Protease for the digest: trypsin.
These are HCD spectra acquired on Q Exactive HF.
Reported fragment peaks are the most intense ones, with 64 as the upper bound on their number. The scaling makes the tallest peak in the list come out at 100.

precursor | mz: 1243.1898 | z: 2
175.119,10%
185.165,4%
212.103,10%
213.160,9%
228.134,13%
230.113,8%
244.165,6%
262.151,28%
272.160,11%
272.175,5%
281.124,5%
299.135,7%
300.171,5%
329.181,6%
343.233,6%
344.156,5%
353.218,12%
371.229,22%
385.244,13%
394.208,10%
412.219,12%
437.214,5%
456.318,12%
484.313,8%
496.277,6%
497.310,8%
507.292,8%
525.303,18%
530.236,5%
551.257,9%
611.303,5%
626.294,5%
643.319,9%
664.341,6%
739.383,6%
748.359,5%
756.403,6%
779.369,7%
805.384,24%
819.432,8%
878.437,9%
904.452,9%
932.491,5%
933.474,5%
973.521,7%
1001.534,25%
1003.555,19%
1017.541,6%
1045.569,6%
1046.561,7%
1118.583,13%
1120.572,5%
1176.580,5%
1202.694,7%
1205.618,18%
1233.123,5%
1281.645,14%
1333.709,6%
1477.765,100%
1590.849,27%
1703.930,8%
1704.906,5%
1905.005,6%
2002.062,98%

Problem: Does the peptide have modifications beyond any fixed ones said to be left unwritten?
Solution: Negative.

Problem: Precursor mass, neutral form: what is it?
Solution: The neutral mass is 2484.365 Da, from (m/z − 1.00728) × 2.

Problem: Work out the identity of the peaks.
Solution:
y1 +R 175.119
y7 819.432
y9 +AL 1003.555
y10 +D 1118.583
y11 +Y 1281.645
y13 +PV 1477.765
y13²⁺ 739.383
y14 +L 1590.849
y15 +I 1703.930
y18 +GGS 1905.005
y19 +P 2002.062
y19²⁺ 1001.534
b2 +IV 213.160
b4 +TG 371.229
b5 +I 484.313
b4-H2O 353.218
a2 185.165
a4 343.233
a5 456.318
int(PGG) 212.103
int(TQ) 230.113
int(TGI) 272.160
int(PGGS) 299.135
int(LSQ) 329.181
int(PGGSI) 412.219
int(PGGSIL) 525.303

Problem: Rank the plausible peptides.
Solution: IVTGIPGGSILPVYDALSQSTQIR
Match probability: 0.99

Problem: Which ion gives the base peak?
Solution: The identity of the m/z 1477.765 peak is y13: the last 13 residues (PVYDALSQSTQIR), charge 1+.